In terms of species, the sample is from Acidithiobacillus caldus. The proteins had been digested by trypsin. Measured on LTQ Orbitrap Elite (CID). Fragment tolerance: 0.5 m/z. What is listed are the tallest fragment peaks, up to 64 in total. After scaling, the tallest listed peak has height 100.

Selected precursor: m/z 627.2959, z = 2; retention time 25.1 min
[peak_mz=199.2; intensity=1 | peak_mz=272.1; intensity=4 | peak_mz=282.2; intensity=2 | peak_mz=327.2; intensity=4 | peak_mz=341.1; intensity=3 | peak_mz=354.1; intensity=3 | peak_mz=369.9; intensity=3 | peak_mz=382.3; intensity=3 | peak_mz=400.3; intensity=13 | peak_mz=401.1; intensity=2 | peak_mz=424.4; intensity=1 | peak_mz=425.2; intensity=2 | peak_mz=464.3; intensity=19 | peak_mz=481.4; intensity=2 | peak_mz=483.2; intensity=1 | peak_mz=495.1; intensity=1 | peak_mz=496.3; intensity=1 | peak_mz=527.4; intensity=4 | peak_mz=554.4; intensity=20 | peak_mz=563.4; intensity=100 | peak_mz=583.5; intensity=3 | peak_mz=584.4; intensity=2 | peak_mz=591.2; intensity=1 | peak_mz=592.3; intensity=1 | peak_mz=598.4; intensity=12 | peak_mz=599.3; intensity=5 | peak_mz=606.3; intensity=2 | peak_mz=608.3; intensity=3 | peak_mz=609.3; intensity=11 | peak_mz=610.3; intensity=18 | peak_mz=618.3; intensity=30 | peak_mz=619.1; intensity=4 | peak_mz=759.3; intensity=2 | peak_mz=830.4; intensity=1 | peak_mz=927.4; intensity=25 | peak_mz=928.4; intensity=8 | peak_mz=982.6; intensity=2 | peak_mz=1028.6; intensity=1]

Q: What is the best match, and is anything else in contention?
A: GAPTPAEGGDEPR
Match confidence: very high, 99%

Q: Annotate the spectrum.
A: y2 = 272.1 | b4 = 327.2 | y9++ = 464.3 | y11-H2O++ = 554.4 | y11++ = 563.4 | precursor-H2O++ = 618.3 | y9 = 927.4 | y9 13C = 928.4

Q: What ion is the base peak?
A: Ion: y11++. m/z: 563.4. Corresponds to the last 11 residues (PTPAEGGDEPR), charge 2+.